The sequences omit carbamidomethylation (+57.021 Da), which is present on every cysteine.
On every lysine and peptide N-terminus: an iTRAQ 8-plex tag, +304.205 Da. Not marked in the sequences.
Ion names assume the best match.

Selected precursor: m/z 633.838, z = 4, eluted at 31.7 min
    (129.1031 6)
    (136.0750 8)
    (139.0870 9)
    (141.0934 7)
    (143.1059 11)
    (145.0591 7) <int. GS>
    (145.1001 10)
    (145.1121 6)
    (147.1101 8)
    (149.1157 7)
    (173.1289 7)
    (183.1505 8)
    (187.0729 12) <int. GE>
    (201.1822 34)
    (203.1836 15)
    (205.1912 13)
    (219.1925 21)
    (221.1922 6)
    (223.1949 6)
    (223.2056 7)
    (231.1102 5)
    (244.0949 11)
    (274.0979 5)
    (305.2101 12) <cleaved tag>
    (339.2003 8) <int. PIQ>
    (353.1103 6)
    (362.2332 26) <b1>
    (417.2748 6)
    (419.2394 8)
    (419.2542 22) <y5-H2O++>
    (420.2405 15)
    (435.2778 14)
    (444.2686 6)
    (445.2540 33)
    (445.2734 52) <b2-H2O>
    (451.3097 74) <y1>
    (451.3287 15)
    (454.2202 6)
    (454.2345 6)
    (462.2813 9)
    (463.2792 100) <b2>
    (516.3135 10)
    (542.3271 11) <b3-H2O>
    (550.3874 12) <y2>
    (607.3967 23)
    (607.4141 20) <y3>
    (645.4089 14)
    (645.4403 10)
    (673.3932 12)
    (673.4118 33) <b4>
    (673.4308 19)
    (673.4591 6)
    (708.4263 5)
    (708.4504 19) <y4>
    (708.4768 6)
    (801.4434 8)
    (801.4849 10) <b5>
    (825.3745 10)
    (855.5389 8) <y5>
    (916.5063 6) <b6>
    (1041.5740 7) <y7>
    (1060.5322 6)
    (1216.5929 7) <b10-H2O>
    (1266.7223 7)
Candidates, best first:
1. GTPIQDGSSSLGSGEFTGVK (prob. 99%)
Elemental formula: C95[13C]14H178N28[15N]2O38
Calculated mass: 2531.3329 Da
Matched intensity: 49%
Bonds covered: 11 of 19
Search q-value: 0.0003
From protein: Epidermal growth factor receptor pathway substrate 15 like 1 (EPS15L1, A0ABI8AP85)
Organism: Felis catus
Precursor neutral mass: 2531.323 Da
Residues the ladder does not order: P3-I4, G7-S13, G14-E15

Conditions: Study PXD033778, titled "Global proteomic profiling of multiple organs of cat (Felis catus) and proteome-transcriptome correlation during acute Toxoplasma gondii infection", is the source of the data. Biological source: Felis catus. Tissue lysed in urea/thiourea, trypsin digestion, 8-plex iTRAQ labelling, SCX into 20 fractions, nanoLC on C18, TripleTOF 5600 data-dependent acquisition. Sample details: time: 7 days post-infection. Proteolysis was carried out with trypsin. Instrument | TripleTOF 5600.